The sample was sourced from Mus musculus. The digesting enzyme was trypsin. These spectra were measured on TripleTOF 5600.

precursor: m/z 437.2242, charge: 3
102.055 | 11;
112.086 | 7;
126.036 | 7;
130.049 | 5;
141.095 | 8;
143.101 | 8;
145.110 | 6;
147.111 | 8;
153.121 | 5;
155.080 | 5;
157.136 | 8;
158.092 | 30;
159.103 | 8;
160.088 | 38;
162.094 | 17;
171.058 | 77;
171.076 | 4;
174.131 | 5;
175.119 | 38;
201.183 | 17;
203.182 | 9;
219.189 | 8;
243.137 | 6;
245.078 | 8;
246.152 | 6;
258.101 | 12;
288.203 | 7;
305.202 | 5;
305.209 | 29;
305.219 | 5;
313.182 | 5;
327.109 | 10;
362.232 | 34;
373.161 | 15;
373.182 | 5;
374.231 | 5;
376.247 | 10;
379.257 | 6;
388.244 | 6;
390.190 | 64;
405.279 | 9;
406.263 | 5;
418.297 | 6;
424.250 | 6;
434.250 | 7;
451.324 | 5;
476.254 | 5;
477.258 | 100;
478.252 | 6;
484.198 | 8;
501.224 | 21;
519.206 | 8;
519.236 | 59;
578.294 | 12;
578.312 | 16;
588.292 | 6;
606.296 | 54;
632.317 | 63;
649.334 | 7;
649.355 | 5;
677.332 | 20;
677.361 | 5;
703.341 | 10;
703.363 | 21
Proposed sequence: (+304.21)-TPDEIMSGR (low)
Measured neutral mass: 1308.651 Da
Fragment ions:
mz,ion
175.119,y1
160.088,y3++
406.263,b1
158.092,y1-NH3
102.055,immonium E
112.086,immonium R-NH3